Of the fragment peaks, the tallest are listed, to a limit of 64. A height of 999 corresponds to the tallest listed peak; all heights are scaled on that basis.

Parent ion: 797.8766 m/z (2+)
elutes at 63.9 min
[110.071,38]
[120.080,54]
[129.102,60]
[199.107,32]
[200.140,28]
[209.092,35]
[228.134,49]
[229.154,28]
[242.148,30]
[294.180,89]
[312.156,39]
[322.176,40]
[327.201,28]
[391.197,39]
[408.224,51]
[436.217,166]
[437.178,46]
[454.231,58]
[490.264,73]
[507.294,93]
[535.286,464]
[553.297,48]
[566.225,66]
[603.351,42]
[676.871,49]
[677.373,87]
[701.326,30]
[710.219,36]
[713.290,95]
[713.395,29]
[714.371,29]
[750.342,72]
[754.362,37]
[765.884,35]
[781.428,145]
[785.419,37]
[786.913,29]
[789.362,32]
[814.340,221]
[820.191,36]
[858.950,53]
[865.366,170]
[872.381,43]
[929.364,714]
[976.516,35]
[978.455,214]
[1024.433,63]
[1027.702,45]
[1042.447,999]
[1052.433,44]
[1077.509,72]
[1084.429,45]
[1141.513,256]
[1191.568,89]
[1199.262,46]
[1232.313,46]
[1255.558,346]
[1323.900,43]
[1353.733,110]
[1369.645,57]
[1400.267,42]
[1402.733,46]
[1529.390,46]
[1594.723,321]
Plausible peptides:
1. EPINVIDTFEM[Oxidation]RD	0.99
Modified residues: oxidation on M11
Calculated monoisotopic mass: 1593.7345 Da
Precursor mass error: +2.6 ppm
Explained intensity: 66%
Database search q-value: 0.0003
Protein match: Apolipoprotein B (APOB, E1BNR0)
Taxon: Bos taurus
Residues the ladder does not order: E1-I3, M11-D13
Peak annotations: imm. F (120.08); a2+ (199.11); internal IN-CO (200.14); b2-H2O+ (209.09); internal IN (228.13); b3-H2O+ (322.18); internal INV (327.20); b4-H2O+ (436.22); y3+ (437.18); b4+ (454.23); b5-H2O+ (535.29); b5+ (553.30); y4+ (566.23); y5+ (713.29); y6-CH4SO+ (750.34); p-NH3++ (789.36); y6+ (814.34); y7-CH4SO+ (865.37); y7+ (929.36); y8-CH4SO+ (978.46); y8-H2O+ (1024.43); y8+ (1042.45); y9+ (1141.51); y10-CH4SO+ (1191.57); y10+ (1255.56)

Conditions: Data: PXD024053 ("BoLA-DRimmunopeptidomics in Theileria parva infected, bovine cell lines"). The analysed material came from Bos taurus. Proteolytic digestion was not part of the sample preparation.